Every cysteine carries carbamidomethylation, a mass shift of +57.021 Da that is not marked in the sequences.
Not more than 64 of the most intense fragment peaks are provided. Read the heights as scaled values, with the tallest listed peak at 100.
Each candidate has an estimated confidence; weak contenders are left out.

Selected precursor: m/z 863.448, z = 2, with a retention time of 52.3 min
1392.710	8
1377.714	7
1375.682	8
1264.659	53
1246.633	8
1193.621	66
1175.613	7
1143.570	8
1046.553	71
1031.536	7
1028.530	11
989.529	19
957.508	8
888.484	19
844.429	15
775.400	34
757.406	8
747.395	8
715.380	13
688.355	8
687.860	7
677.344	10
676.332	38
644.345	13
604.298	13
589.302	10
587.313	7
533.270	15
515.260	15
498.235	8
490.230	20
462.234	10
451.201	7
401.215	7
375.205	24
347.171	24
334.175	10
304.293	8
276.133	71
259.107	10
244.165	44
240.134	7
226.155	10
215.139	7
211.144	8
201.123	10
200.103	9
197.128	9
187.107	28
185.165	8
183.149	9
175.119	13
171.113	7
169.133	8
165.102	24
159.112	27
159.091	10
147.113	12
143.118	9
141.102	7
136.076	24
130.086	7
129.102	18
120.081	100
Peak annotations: y1 at 147.113, y2 at 244.165, y3 at 375.205, y4 at 490.230, y5 at 589.302, y6 at 676.332, y7 at 775.400, y8 at 888.484, y9 at 989.529, y10 at 1046.553, y11 at 1193.621, y12 at 1264.659, y13 at 1392.710, b2 at 187.107, b3 at 334.175, b4 at 462.234, b5 at 533.270, y1-H2O at 129.102, y1-NH3 at 130.086, y2-H2O at 226.155, y11-H2O at 1175.613, y13-NH3 at 1375.682, y13-H2O^2 at 687.860, y13-NH3^2 at 688.355, b5-H2O at 515.260, a2 at 159.112, internal TI-H2O at 197.128, internal QA at 200.103, internal TI at 215.139, internal FQ at 276.133, internal FQA at 347.171, F immonium at 120.081
Sequence: SVFQAFGTIVSVDMPK (99%)
Modifications: none
Backbone bonds with an ion: 14 of 15
Observed mass: 1724.881 Da
Order not shown by the fragments: S1-V2

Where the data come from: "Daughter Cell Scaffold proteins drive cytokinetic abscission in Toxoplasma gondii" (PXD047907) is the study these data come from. Sampled organism(s): Toxoplasma gondii GT1. Experimental condition: material: tachyzoites. Peptides were produced with trypsin as the protease. The instrument was Q Exactive.